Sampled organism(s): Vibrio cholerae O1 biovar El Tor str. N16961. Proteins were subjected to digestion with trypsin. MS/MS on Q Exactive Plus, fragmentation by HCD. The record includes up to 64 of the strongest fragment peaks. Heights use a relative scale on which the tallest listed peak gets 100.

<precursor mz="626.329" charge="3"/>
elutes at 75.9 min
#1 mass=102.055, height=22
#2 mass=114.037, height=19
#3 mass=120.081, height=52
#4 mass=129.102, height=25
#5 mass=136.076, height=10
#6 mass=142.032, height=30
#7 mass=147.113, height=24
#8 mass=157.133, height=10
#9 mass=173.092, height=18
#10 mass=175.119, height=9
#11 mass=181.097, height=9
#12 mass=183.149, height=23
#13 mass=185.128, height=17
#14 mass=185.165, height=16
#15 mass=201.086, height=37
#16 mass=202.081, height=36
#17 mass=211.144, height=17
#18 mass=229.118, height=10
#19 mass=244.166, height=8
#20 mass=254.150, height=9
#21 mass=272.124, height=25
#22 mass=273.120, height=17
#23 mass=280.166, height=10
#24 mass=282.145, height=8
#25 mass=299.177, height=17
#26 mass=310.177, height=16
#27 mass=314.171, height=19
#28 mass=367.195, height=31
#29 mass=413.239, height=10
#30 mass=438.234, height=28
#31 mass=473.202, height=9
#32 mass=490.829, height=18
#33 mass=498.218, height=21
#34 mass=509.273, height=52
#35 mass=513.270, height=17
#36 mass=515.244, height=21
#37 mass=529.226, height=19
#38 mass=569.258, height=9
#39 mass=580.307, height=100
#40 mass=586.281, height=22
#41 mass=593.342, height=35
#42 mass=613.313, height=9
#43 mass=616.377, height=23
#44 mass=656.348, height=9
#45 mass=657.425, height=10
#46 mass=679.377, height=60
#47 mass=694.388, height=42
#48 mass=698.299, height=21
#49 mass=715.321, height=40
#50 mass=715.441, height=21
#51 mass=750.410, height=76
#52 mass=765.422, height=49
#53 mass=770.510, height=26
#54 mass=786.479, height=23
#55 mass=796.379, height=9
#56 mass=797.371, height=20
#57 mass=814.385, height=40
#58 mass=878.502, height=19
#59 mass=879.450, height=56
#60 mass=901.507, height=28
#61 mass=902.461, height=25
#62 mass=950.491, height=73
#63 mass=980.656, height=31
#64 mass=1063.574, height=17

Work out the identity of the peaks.
580.307 y6
750.410 y8
950.491 y10
679.377 y7
879.450 y9
509.273 y5
814.385 b8
715.321 b7
201.086 internal AE
202.081 b2
367.195 y3
438.234 y4
272.124 internal AEA
129.102 y1-18
147.113 y1
586.281 b6
102.055 immonium E
698.299 b7-17
797.371 b8-17
314.171 internal EAL
173.092 internal AE-28
273.120 b3
185.128 internal AL
1063.574 y11
310.177 y2
229.118 internal EV
136.076 immonium Y
157.133 internal AL-28
413.239 internal ALEV
569.258 b6-17
796.379 b8-18
473.202 b5
282.145 y6-17^2

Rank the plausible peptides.
- SNAEALEVIAEAVAAAGYK (firm, 99%)